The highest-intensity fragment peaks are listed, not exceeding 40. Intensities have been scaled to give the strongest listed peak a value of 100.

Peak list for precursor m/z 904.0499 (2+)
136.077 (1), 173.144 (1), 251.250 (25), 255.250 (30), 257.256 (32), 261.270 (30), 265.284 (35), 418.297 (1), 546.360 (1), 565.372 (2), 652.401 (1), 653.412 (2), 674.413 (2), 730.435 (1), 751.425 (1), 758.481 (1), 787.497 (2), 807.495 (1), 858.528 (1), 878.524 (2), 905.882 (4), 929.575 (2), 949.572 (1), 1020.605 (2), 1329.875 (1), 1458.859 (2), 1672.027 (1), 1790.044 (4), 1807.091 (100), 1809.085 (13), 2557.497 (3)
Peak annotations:
- precursor, 1807.091
- b3, 674.413
- y7, 1020.605
- y5, 878.524
- b4, 787.497
- b6, 929.575
- y2, 565.372
- y6, 949.572
- b1, 418.297
- y4, 807.495
- b5, 858.528
- b2, 546.360
Call: (+304.21)-LQQIAAALENK(+304.21)
Estimated confidence: 90%
PTMs: a TMTpro tag on the N-terminus and a TMTpro tag on K11 | Formula: C68[13C]14H141N17[15N]4O23 | Theoretical neutral mass: 1806.0860 Da | Precursor error: -0.4 ppm | Matched intensity: 38% | Backbone bonds with an ion: 8 of 10

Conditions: organism=Cricetulus griseus. Proteins were subjected to digestion with trypsin. Acquired on timsTOF Pro.